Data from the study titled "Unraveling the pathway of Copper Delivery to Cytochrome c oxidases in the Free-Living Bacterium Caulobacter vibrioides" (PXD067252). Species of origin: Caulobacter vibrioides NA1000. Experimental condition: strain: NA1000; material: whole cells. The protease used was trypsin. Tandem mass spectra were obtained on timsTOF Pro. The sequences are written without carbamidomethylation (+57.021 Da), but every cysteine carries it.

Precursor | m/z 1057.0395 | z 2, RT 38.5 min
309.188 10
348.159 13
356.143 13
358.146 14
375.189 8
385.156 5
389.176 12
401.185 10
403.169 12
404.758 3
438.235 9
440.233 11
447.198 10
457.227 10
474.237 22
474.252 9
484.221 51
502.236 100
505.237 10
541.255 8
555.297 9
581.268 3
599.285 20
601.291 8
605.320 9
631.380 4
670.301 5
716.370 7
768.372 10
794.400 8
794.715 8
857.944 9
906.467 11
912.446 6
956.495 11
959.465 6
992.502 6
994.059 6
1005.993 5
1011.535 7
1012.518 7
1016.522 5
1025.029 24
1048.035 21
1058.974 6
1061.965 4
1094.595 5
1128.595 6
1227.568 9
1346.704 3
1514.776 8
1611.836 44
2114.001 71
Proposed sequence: GPM[Oxidation]VTPPAFAAPDAASVEAVAK
Conf.: strong, 90%
Other candidates: none
Modifications: oxidation on M3 | Molecular formula: C94H149N23O30S | Theoretical neutral mass: 2112.0561 Da | Precursor mass error: +3.9 ppm | Explained intensity: 49% | Bonds covered: 6 of 21 | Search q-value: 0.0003 | From protein: Acetolactate synthase (CCNA_00397, A0A0H3C5S6) | Taxon: Caulobacter vibrioides | Measured neutral mass: 2112.064 Da | Order not fixed by the main ion series: G1-M3, P7-A8, F9-A10, A11-K22
Identified fragments:
348.159  int M[Oxidation]VT
401.185  b4
438.235  b5-CH4SO
474.237  a5
484.221  b5-H2O
502.236  b5
581.268  b6-H2O
599.285  b6
906.467  y19++
1025.029  p-CH4SO++
1048.035  p-H2O++
1128.595  y12
1346.704  y14
1514.776  y16
1611.836  y17